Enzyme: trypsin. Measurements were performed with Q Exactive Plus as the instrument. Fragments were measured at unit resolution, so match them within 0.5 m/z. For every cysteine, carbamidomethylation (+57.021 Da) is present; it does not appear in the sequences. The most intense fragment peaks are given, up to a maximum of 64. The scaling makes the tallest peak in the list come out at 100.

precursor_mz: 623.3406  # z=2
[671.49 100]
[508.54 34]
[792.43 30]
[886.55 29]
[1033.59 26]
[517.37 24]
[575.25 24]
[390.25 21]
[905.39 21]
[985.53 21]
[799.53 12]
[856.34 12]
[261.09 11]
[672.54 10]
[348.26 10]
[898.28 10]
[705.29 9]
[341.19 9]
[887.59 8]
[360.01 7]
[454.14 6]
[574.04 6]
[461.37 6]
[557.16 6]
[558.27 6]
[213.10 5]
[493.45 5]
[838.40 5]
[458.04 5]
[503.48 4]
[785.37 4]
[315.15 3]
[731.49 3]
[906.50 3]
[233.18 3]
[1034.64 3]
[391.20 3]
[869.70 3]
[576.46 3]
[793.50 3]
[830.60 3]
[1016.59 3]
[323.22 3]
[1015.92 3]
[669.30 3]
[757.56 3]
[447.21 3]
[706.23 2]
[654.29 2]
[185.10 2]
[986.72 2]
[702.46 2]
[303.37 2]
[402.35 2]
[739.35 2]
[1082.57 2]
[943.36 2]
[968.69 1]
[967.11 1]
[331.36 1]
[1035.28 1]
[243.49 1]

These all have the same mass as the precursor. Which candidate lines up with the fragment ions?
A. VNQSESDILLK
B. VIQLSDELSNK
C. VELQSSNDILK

Answer: B (VIQLSDELSNK).

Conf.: 99%
Ion assignments: {"a2": 185.10, "b2": 213.10, "y2": 261.09, "b3-H2O": 323.22, "b3": 341.19, "y3": 348.26, "b4": 454.14, "y4": 461.37, "y9-H2O^2": 508.54, "y9^2": 517.37, "y6": 705.29, "y6 iso1": 706.23, "b7": 785.37, "y7": 792.43, "y7 iso1": 793.50, "b8": 898.28, "y8": 905.39, "y8 iso1": 906.50, "b9": 985.53, "b9 iso1": 986.72, "y9-NH3": 1016.59, "y9": 1033.59, "y9 iso1": 1034.64}